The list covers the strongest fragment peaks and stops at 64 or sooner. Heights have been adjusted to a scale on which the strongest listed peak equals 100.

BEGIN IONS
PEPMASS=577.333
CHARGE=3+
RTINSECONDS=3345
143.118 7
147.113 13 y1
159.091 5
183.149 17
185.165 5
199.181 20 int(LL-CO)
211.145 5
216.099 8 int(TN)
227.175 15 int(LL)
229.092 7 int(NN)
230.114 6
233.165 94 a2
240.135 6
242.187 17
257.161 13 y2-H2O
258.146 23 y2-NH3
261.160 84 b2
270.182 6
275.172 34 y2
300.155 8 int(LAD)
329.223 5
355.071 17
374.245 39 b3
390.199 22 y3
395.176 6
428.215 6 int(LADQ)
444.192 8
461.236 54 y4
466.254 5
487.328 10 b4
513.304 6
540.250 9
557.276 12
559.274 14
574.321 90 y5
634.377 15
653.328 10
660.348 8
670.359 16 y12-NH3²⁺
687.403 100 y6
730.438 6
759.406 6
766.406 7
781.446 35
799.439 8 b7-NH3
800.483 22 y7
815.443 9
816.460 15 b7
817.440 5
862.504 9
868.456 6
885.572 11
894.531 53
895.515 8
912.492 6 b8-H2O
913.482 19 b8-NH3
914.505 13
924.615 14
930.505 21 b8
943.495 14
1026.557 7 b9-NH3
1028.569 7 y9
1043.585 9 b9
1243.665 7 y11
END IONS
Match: IFLLTNNNLLLADQK
Assignment confidence: 0.99
Modified residues: none
Molecular formula: C79H132N20O23
Share of listed intensity explained: 67%
Bond coverage: 12 of 14

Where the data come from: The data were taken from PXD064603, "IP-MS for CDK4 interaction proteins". The sample material stems from Homo sapiens. Sample conditions: strain: HEK-293T; material: cells; genotype: Flag empty vector; treatment: anti-Flag immunoprecipitation; time: 48 h after transfection; extract: Flag M2-agarose pull-down, SDS-PAGE. Proteins were subjected to digestion with trypsin. The instrument in this experiment was Orbitrap Fusion Lumos; ions were fragmented by HCD.